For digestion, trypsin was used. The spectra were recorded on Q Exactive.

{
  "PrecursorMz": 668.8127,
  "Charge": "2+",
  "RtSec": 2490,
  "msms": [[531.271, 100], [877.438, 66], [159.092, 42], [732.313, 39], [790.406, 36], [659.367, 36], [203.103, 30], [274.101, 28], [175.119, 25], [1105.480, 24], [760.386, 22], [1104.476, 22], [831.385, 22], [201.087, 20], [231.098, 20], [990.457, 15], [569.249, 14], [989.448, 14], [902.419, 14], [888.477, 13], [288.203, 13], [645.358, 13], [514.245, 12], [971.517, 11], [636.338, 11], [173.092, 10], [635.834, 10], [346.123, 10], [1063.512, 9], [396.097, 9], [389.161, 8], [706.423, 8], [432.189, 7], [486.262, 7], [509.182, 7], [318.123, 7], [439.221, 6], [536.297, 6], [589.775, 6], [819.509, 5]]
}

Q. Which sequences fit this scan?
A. TGDWSMKPVC(cam)R (0.99)

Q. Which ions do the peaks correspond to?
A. 159.092: W immonium | 175.119: y1 | 274.101: b3 | 318.123: y2-17 | 439.221: y7^2 | 514.245: y4-17 | 531.271: y4 | 589.775: y9^2 | 659.367: y5 | 790.406: y6 | 877.438: y7 | 1063.512: y8
Further peaks fit a co-eluting peptide: TEDSAVYYC(cam)AR, charge 2, m/z 667.79; its peaks: 231.098: b2 | 346.123: b3 | 569.249: y4 | 732.313: y5 | 831.385: y6 | 902.419: y7 | 989.448: y8 | 1104.476: y9